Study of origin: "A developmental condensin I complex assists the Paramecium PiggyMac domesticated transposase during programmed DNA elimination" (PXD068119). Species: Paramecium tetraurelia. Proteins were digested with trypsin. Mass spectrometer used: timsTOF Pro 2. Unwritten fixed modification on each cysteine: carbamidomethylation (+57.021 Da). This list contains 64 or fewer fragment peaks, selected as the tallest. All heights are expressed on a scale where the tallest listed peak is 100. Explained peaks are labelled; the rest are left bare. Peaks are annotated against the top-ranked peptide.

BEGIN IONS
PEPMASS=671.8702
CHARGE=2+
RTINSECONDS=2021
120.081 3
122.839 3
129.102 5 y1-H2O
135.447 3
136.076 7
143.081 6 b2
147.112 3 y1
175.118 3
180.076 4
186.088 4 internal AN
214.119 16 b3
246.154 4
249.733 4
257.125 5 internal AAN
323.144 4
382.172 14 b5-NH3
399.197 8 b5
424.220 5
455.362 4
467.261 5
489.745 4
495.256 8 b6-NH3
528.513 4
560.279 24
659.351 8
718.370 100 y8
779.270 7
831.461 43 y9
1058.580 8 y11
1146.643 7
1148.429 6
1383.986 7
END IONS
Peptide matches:
1. AAAANIIPSSTGAAK - 0.99
Elemental formula: C57H99N17O20
Calculated monoisotopic mass: 1341.7252 Da
Mass error: +0.5 ppm
Explained intensity: 65%
Bond coverage: 7 of 14
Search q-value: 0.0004
Residues whose order the peaks leave open: P8-A14